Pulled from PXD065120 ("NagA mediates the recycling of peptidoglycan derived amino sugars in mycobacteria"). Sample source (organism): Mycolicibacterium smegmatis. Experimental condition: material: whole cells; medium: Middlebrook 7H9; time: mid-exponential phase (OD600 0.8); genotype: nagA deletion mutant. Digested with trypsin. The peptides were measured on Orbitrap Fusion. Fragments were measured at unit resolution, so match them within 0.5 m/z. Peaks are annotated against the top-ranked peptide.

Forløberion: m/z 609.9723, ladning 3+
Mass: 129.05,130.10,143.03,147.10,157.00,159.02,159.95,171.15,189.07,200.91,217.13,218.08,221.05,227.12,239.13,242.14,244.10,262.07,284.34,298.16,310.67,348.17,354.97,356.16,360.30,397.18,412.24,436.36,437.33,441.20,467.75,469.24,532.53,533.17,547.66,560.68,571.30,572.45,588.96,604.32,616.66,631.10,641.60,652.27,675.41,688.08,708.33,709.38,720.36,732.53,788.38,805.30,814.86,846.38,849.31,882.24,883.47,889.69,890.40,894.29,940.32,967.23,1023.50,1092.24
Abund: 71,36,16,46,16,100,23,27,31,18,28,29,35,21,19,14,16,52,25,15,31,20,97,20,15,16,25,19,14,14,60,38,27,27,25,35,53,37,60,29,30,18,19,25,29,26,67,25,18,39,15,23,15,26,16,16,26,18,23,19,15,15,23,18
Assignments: y1 +K = 147.10 | y2 +A = 218.08 | y4 +AF = 436.36 | y6 +SE = 652.27 | y8 +EL = 894.29 | y9 +E = 1023.50 | y10^2+ +P = 560.68 | b4 = 571.30 | b5 +H = 708.33 | b5^2+ = 354.97 | b6 +P = 805.30 | b7^2+ +E = 467.75 | b8^2+ +E = 532.53 | b9^2+ +L = 588.96 | b12^2+ +SEA = 732.53 | y3-NH3 = 348.17 | b6-NH3 = 788.38 | a1 or y1-H2O = 129.05 | p-H2O^3+ = 604.32 | imm(W) = 159.02 | b5 isotope = 709.38
Proposed peptide: RWLDHPEELSEAFAK
Chance of being right: 99%
Close rivals: none
Mods: none; Formula: C83H122N22O25; Precursor error: -0.0 ppm; Cleavages seen: 10 of 14; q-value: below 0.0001; Protein match: Catalase-peroxidase 2 (katG2, A0QXX7); Location: 405-419; Species: Mycolicibacterium smegmatis; Observed mass: 1826.895 Da; Residues whose order the peaks leave open: R1-D4, S10-E11